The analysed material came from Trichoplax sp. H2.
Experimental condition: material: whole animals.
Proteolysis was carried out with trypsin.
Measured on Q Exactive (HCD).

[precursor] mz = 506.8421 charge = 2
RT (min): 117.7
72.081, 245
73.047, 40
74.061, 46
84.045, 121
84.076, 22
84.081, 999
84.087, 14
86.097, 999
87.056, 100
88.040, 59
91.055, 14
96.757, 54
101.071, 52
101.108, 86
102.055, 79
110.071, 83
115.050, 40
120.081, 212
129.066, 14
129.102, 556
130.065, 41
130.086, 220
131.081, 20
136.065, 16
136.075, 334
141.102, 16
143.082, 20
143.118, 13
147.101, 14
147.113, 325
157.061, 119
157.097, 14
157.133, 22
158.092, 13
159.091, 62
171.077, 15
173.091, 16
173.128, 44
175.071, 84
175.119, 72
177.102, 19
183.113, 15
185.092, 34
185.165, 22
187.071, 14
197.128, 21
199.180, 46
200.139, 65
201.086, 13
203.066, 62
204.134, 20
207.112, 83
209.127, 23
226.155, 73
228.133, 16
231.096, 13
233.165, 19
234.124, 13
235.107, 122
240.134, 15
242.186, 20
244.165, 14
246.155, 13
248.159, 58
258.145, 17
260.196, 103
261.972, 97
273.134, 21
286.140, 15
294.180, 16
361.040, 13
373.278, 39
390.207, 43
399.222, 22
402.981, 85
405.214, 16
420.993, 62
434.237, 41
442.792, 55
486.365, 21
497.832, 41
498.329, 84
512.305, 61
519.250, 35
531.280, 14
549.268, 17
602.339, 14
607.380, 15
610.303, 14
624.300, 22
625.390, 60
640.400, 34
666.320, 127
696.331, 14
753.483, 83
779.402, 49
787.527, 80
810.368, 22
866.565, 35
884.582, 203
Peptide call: KPSTLLLLK
Estimated probability: 0.99
Modifications: none; Molecular formula: C48H89N11O12; Precursor mass error: +0.4 ppm; Bonds covered: 6 of 8; Neutral mass: 1011.670 Da
Peak identities: {"immonium T": 74.061, "immonium K-17": 84.081, "immonium L/I": 86.097, "a1": 101.108, "y1-18": 129.102, "y1-17": 130.086, "y1": 147.113, "b2-17": 209.127, "b2": 226.155, "y2-18": 242.186, "y2": 260.196, "int(PST)": 286.140, "y3": 373.278, "int(PSTL)": 399.222, "y8^2": 442.792, "y4": 486.365, "precursor-18^2": 497.832, "precursor-17^2": 498.329, "int(PSTLL)": 512.305, "int(PSTLLL)": 625.390, "b6": 640.400, "b7": 753.483, "y7": 787.527, "b8": 866.565, "y8": 884.582}
Probable co-eluting peptide: YAIFESGAR/2 at m/z 507.26, with y1 175.119, b2 235.107, y2 246.155, y4 390.207, y5 519.250, b5 624.300, y6 666.320, y7 779.402